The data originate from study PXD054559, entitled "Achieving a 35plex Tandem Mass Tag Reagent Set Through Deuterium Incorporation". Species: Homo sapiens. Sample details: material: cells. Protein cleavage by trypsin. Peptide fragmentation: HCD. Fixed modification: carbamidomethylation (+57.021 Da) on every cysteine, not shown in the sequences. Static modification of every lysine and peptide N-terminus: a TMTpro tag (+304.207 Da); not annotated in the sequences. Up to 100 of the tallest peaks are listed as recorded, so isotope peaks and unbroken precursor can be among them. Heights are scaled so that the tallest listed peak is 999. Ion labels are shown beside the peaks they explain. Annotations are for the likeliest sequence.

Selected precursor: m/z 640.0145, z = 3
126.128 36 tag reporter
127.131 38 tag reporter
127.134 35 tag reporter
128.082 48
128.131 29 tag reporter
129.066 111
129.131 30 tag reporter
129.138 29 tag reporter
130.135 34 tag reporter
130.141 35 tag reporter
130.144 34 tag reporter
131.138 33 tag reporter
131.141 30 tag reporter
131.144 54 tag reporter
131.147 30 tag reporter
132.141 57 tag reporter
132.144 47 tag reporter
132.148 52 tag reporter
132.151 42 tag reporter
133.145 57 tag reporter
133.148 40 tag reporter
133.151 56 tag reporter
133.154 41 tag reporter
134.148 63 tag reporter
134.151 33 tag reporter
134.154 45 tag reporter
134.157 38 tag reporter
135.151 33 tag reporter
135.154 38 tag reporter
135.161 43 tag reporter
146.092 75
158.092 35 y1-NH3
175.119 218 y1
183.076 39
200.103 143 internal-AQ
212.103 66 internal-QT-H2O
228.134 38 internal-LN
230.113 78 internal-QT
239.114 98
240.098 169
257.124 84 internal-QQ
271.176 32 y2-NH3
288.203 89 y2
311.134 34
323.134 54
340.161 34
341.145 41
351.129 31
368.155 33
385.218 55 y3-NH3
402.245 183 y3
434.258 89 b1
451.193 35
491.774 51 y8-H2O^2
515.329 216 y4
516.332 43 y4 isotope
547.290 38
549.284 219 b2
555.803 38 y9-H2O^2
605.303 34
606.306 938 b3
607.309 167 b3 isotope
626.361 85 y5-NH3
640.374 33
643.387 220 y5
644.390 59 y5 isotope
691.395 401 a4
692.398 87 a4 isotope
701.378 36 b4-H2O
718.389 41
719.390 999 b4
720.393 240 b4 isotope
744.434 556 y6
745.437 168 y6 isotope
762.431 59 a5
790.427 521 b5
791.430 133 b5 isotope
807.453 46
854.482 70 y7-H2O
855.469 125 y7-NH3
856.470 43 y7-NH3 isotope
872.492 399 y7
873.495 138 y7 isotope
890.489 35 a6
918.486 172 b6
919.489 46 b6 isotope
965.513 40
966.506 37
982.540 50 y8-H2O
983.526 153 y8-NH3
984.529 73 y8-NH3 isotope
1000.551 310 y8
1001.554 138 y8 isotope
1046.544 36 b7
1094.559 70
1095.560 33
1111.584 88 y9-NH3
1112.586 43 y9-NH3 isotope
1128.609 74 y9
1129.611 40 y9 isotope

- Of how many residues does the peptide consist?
  Number of residues: 14.

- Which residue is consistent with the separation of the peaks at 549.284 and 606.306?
  The observed gap, 57.022, agrees with the residue mass of glycine (G), 57.021.

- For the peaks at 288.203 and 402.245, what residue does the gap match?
  Subtraction gives 114.042, which matches the residue mass of asparagine (N) (114.043).

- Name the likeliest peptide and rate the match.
  EDGLAQQQTQLNLR, probability 99%

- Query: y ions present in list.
  y1, y2, y3, y4, y5, y6, y7, y8 and y9.

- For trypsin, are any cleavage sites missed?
  None.